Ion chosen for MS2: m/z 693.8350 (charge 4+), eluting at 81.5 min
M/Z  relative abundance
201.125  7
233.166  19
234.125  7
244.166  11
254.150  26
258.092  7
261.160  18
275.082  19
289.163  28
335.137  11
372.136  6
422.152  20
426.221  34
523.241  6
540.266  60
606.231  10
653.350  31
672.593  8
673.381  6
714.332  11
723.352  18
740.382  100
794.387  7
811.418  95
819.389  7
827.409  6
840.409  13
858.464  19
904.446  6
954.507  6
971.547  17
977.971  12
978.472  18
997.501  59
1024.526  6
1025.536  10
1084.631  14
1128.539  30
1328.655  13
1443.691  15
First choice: SPC[+57.0215]NFLVFGLGHDSLMWASLNHGGR
Confidence in the match: very high
Alternative assignments: none
Mass error: +1.7 ppm
Explained intensity: 80%
Bonds covered: 14 of 24
Observed mass: 2771.311 Da
Stretches of unproven order: S1-F5, L6-V7, G9-L10, G11-H12, S14-L15, G23-R25
Assigned peaks: 201.125 -> internal SL, 233.166 -> internal FL-CO, 258.092 -> internal PC[+57.0215], 261.160 -> internal FL, 275.082 -> internal C[+57.0215]N, 289.163 -> y3, 372.136 -> internal PC[+57.0215]N, 422.152 -> internal C[+57.0215]NF, 426.221 -> y4, 523.241 -> y5-NH3, 540.266 -> y5, 606.231 -> b5, 653.350 -> y6, 714.332 -> b13-NH3++, 723.352 -> y7-NH3, 740.382 -> y7, 794.387 -> y8-NH3, 811.418 -> y8, 819.389 -> y15++, 904.446 -> y17++, 977.971 -> y18++, 978.472 -> y18++ M+1, 997.501 -> y9, 1128.539 -> y10, 1328.655 -> y12, 1443.691 -> y13

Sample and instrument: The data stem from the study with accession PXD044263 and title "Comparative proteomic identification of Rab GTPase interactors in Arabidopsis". The origin of the sample is Arabidopsis thaliana. Experimental condition: strain: Col-0; material: roots; treatment: naphthyl acetic acid; dose: 5 µM; time: 3 days after treatment (17 days growth); medium: 0.3x Murashige and Skoog, 1% sucrose, liquid; extract: anti-GFP co-immunoprecipitation of crosslinked microsomes. Proteolysis was carried out with trypsin. Data acquired on Q Exactive.